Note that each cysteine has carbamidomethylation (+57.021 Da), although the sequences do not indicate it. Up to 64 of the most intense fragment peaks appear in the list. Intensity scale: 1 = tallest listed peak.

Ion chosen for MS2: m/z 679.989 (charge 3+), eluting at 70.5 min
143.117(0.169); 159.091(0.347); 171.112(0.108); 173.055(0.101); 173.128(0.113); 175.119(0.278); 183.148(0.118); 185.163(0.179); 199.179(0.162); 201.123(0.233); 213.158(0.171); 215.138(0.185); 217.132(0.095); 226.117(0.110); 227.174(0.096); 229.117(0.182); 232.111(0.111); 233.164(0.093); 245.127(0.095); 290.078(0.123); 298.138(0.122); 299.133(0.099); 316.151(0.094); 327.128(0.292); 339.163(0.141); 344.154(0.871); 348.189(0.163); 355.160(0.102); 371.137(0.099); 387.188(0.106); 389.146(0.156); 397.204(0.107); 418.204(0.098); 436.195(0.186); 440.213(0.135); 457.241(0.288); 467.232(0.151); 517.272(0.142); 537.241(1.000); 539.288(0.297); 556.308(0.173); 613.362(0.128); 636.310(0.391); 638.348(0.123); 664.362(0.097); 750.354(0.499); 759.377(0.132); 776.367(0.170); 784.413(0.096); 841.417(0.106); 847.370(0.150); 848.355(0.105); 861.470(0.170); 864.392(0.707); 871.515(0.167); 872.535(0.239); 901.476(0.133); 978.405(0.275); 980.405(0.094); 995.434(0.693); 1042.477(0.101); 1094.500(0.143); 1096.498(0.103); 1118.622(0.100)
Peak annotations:
mz,ion
175.119,y1 +R
436.195,y3 +CT
537.241,y4 +T
636.310,y5 +V
750.354,y6 +N
864.392,y7 +N
995.434,y8 +M
1094.500,y9 +V
173.055,b2 +DG
344.154,b3 +K(carb)
457.241,b4 +L
556.308,b5 +V
784.413,b7 +VE
847.370,y7-NH3
978.405,y8-NH3
327.128,b3-NH3
440.213,b4-NH3
638.348,b6-NH3
173.128,internal VT-CO
185.163,internal LV-CO
201.123,internal VT
213.158,internal LV
229.117,internal VE
290.078,internal EC
371.137,internal VEC-H2O
389.146,internal VEC
Call: DGK(carb)LVVECVMNNVTCTR (0.85)
Modifications: carbamylation on K3; Elemental formula: C81H140N26O29S3; Theoretical neutral mass: 2036.9442 Da; Bonds covered: 13 of 16; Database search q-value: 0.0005; Taxon: Homo sapiens; Precursor neutral mass: 2036.945 Da

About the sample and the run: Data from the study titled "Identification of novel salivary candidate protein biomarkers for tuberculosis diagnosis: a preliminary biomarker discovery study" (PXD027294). The sample was prepared from Homo sapiens. Experimental condition: material: saliva. The sample was digested using trypsin. Instrument: Q Exactive (fragmentation by HCD).